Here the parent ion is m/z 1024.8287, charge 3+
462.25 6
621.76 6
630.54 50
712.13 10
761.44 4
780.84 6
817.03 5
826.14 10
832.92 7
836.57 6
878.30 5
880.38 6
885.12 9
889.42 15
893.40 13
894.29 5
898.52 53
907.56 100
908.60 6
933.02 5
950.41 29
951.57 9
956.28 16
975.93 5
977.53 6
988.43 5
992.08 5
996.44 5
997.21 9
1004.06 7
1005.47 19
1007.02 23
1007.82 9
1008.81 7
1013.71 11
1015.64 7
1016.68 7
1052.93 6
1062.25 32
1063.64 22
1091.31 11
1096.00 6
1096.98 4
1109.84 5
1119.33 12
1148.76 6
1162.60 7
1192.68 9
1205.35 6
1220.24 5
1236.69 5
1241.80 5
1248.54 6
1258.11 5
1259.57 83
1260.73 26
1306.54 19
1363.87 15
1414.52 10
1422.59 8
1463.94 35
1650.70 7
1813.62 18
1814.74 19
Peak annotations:
462.25	y4
950.41	y8
1063.64	y9 +I
1162.60	y10 +V
1259.57	y11 +P
630.54	y11++
1422.59	y12 +Y
977.53	y16++
1148.76	y19++ +DNL
1119.33	b11
761.44	b14++ +MRD
1650.70	b15 +E
826.14	b15++
1813.62	b16 +Y
907.56	b16++
956.28	b17++ +P
1005.47	b18++ +V
1062.25	b19++ +I
1192.68	b21++ +NF
1306.54	b23++ +QV
1363.87	b24++ +D
1414.52	b25++ +T
1463.94	b26++ +V
898.52	b16-H2O++
996.44	b18-H2O++
1052.93	b19-H2O++
1091.31	y18++ or a11
951.57	y8 isotope
1260.73	y11 isotope
1814.74	b16 isotope
Top candidate: ASGTMTDIDNLMRDEYPVINFQVDTVK
Certainty: 99%
Competing matches: nothing close
Modifications: none
Precursor mass error: +2.0 ppm
Explained intensity: 72%
Bonds covered: 13 of 26
Neutral mass: 3071.464 Da

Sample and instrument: The study covers Bathymodiolus thermophilus and Bathymodiolus azoricus. Conditions of this sample: material: gill tissue. enzyme=trypsin. Fragment masses are of low resolution, good to about 0.5 m/z.